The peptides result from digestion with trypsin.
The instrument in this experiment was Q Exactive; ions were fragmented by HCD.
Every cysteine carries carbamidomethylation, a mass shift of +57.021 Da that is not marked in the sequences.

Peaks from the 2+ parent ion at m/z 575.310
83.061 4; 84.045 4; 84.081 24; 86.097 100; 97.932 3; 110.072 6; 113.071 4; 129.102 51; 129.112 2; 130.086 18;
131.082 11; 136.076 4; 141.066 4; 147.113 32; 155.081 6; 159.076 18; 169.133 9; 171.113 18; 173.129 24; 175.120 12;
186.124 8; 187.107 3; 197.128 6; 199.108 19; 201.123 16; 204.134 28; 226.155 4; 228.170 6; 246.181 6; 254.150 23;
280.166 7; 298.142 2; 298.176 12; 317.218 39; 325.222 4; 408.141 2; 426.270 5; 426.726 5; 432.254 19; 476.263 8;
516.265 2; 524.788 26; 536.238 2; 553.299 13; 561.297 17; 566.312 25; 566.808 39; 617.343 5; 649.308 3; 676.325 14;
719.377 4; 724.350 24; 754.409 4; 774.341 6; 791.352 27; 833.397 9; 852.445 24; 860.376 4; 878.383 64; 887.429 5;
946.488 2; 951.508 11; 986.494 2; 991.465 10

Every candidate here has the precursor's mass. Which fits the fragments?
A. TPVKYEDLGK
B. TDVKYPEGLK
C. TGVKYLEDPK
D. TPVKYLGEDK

(A)

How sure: firm, 99%
Fragment matches: 147.113 -> y1; 204.134 -> y2; 317.218 -> y3; 724.350 -> y6; 852.445 -> y7; 426.726 -> y7++; 951.508 -> y8; 476.263 -> y8++; 524.788 -> y9++; 199.108 -> b2; 298.176 -> b3; 426.270 -> b4; 833.397 -> b7; 946.488 -> b8; 129.102 -> y1-H2O; 130.086 -> y1-NH3; 186.124 -> y2-H2O; 187.107 -> y2-NH3; 280.166 -> b3-H2O; 171.113 -> a2; 566.312 -> p-H2O++; 169.133 -> internal-PV-CO; 197.128 -> internal-PV; 228.170 -> internal-VK; 325.222 -> internal-PVK; 408.141 -> internal-YED; 536.238 -> internal-KYED; 84.045 -> imm E-H2O; 84.081 -> imm K-NH3; 86.097 -> imm L/I; 136.076 -> imm Y